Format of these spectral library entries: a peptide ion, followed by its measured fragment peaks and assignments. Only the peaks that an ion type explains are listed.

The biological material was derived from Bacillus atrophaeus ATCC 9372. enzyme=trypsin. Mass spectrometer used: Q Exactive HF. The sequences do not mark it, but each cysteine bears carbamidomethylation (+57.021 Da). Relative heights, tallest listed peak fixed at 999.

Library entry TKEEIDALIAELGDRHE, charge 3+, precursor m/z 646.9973
157.133	80	int(AL-CO)
185.128	147	int(AL)
201.087	71	int(AE)
212.139	73	b2-H2O
229.119	86	int(ID)
230.149	224	b2
259.092	125	int(EE)
285.117	105	y2
300.154	96	int(IDA)
359.190	109	b3
363.681	77	y6 2+
419.191	79	y7-H2O 2+
429.194	74	int(EIDA)
441.220	132	y3
463.718	106	y8 2+
520.265	102	y9 2+
556.244	80	y4
612.328	93	y11 2+
613.265	712	y5
708.340	83	y6-H2O
726.357	473	y6
787.387	313	b7
837.388	82	y7-H2O
855.396	617	y7
900.465	600	b8
926.433	999	y8
1013.543	85	b9
1039.517	420	y9
1152.589	129	y10
Match probability: 99%

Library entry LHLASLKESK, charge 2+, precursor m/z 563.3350
84.081	353	immonium K-NH3
86.097	58	immonium L/I
110.071	196	immonium H
129.102	563	y1-H2O
130.086	119	y1-NH3
147.112	165	y1
223.154	217	a2
234.145	126	y2
251.149	999	b2
364.234	226	b3
491.285	70	y4
506.793	291	y9 2+
691.395	69	y6
762.435	348	y7
875.520	643	y8
Match probability: 99%